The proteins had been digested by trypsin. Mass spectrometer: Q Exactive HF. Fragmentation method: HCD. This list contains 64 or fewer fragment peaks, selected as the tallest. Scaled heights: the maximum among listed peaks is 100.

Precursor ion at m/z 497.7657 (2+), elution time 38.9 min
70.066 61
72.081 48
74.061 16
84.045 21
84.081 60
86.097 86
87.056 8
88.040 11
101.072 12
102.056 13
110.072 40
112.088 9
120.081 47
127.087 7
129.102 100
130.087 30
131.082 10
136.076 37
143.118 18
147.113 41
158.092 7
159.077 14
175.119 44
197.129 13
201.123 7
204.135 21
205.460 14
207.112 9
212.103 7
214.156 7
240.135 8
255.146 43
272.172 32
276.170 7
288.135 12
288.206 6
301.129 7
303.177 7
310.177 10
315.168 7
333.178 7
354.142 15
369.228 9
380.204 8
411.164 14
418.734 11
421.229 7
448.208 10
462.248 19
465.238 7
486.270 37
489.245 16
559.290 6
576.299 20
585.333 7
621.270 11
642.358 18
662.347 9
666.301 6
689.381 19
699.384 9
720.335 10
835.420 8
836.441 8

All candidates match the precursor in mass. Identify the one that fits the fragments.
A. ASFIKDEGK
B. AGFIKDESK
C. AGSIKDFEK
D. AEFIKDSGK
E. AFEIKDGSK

A; ASFIKDEGK. Per candidate, the matched b and y ions number 11 for A, 2 for B, 2 for C, 3 for D and 2 for E.

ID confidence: 0.99
Explained peaks:
84.045 immonium E-H2O
84.081 immonium K-NH3
86.097 immonium L/I
88.040 immonium D
102.056 immonium E
120.081 immonium F
129.102 y1-H2O
130.087 y1-NH3
131.082 a2
147.113 y1
159.077 b2
204.135 y2
288.135 b3-H2O
315.168 y3-H2O
333.178 y3
418.734 y7++
448.208 y4
462.248 y8++
489.245 p-NH3++
576.299 y5
662.347 b6
689.381 y6
836.441 y7